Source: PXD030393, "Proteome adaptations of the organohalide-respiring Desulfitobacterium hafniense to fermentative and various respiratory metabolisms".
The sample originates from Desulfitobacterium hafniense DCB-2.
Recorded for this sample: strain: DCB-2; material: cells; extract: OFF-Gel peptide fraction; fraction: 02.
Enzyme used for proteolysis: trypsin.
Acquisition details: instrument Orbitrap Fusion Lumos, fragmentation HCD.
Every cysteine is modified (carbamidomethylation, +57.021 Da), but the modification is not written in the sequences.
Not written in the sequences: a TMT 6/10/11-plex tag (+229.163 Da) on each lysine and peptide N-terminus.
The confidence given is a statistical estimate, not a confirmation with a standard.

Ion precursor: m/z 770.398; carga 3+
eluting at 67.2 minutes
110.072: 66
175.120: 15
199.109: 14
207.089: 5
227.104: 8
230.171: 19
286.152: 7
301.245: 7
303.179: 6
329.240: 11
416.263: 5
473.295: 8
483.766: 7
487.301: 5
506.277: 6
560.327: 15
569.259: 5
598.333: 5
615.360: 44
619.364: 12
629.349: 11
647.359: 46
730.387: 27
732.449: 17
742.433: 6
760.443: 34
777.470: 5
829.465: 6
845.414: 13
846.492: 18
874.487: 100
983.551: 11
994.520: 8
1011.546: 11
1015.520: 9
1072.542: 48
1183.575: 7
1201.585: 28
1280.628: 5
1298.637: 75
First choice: VGSSSLNHPEGGLDDQAIQR [0.99]
Elemental formula: C93[13C]4H158N29[15N]O35
Calculated monoisotopic mass: 2308.1610 Da
Share of listed intensity explained: 97%
Backbone bonds with an ion: 17 of 19
Protein match: Glutamate 5-kinase (proB, Q24XR7)
Taxon: Desulfitobacterium hafniense
Neutral mass: 2308.172 Da
Identified fragments:
110.072: 66 imm H
175.120: 15 y(1)
199.109: 14 internal PE-CO
207.089: 5 ?
227.104: 8 internal PE
230.171: 19 whole tag
286.152: 7 y(2)-NH3
301.245: 7 a(1)
303.179: 6 y(2)
329.240: 11 b(1)
416.263: 5 y(3)
473.295: 8 b(3)
483.766: 7 ?
487.301: 5 y(4)
506.277: 6 b(8)^2+
560.327: 15 b(4)
569.259: 5 internal PEGGLD
598.333: 5 y(5)-NH3
615.360: 44 y(5)
619.364: 12 a(5)
629.349: 11 b(5)-H2O
647.359: 46 b(5)
730.387: 27 y(6)
732.449: 17 a(6)
742.433: 6 b(6)-H2O
760.443: 34 b(6)
777.470: 5 ?
829.465: 6 ?
845.414: 13 y(7)
846.492: 18 a(7)
874.487: 100 b(7)
983.551: 11 a(8)
994.520: 8 b(8)-NH3
1011.546: 11 b(8)
1015.520: 9 y(9)
1072.542: 48 y(10)
1183.575: 7 y(11)-H2O
1201.585: 28 y(11)
1280.628: 5 y(12)-H2O
1298.637: 75 y(12)